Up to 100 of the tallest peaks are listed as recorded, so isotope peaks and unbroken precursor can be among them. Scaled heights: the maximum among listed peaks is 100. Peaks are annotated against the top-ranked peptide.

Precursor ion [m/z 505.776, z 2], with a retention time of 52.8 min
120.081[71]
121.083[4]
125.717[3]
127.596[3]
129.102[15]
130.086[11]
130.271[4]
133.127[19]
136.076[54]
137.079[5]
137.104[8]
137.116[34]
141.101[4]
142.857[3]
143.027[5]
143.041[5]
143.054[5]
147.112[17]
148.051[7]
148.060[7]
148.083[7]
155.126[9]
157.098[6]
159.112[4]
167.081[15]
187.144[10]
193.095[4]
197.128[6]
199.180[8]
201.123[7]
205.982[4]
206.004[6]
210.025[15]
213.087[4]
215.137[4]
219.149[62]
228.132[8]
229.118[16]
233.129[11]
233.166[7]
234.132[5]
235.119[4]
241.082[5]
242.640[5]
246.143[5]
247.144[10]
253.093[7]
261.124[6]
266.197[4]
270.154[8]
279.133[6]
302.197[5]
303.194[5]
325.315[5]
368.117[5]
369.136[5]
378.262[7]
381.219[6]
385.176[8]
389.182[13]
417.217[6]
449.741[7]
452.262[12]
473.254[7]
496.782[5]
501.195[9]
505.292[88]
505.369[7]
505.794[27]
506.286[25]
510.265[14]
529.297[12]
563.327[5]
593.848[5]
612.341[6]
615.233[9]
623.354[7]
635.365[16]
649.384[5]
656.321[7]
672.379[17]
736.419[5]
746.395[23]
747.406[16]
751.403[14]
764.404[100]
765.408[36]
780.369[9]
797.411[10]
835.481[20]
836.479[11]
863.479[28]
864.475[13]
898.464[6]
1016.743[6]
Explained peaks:
378.262,y3 +NLK(+4)
635.365,y5 +EQ
764.404,y6 +E
863.479,y7 +V
247.144,b2 +FV
133.127,y1-H2O
746.395,y6-H2O
219.149,a2
501.195,int(EEQN)
120.081,F immonium
121.083,F immonium 13C
765.408,y6 13C
864.475,y7 13C
Putative peptide: FVEEQNLK(+4), 0.95
Mods: a SILAC label on K8
Chemical formula: C45H67[2H]4N11O15
Calculated monoisotopic mass: 1009.5382 Da
Matched intensity: 33%
Bond coverage: 4 of 7
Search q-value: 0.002
Source protein: 6-phosphofructo-2-kinase/fructose-2,6-bisphosphatase 3 (PFKFB3, Q16875)
Measured neutral mass: 1009.537 Da

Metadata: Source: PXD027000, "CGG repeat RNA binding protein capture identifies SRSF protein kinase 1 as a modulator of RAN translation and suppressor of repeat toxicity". The material is from Homo sapiens. Sample conditions: strain: HEK293T; material: cells; extract: FLAG pull-down of PP7-tagged RNA. Enzymatic digestion was performed using trypsin. Spectra were recorded on Orbitrap Fusion using HCD fragmentation.